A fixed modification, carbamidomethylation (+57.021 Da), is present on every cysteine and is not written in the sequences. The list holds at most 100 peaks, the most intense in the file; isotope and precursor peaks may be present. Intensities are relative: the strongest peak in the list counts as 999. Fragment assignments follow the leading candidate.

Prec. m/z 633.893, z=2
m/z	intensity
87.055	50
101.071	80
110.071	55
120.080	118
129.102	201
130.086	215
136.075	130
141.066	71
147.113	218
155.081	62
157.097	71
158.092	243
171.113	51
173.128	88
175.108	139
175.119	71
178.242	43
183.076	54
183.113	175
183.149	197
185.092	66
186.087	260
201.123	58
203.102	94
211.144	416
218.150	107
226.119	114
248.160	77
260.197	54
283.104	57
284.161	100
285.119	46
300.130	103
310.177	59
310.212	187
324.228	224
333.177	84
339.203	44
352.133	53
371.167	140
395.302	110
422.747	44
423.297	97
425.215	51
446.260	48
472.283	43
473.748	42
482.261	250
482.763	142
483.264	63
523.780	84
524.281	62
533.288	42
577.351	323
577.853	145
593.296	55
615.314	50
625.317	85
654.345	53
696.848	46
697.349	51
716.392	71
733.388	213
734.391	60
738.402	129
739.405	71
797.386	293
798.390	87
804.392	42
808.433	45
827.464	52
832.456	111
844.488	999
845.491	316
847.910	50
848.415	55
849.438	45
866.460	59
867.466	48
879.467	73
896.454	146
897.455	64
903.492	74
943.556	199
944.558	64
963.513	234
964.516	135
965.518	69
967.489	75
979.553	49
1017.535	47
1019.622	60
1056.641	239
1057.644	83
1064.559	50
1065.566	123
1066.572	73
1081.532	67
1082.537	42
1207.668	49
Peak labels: 129.102 = y1-18; 130.086 = y1-17; 147.113 = y1; 183.149 = a2; 211.144 = b2; 248.160 = y2; 310.212 = int(PLV); 324.228 = b3; 395.302 = a4; 422.747 = y7(2+); 423.297 = b4; 472.283 = y8(2+); 577.351 = y10(2+); 577.853 = y10(2+) iso1; 827.464 = y7-17; 844.488 = y7; 845.491 = y7 iso1; 943.556 = y8; 944.558 = y8 iso1; 1019.622 = b9; 1056.641 = y9; 1057.644 = y9 iso1
Peptide: LPLVPTRIETK
Confidence in the match: confident, 99%
Also possible: none in contention
Modifications: none
Elemental formula: C58H103N15O16
Calculated mass: 1265.7707 Da
Intensity explained: 40%
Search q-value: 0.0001
Protein: 4-hydroxy-tetrahydrodipicolinate synthase (dapA, A0A2M8M7C7)
Residues: 272-282
Taxon: Prevotella intermedia
Residues the ladder does not order: P5-E9
Another precursor seems to contribute: NANAVGFM[Oxidation]IDAK (2+, m/z 633.81): 186.087 = b2; 218.150 = y2; 300.130 = b3; 333.177 = y3; 371.167 = b4; 446.260 = y4; 593.296 = y5; 797.386 = y7; 896.454 = y8; 967.489 = y9; 1081.532 = y10

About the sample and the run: Sample from Prevotella intermedia ATCC 25611 = DSM 20706. Experimental condition: strain: ATCC 25611; medium: brain-heart infusion and tryptic soy broth with hemin, vitamin K and cysteine; time: 24 h growth. Peptides were produced with trypsin as the protease. Instrument | Orbitrap Fusion Lumos.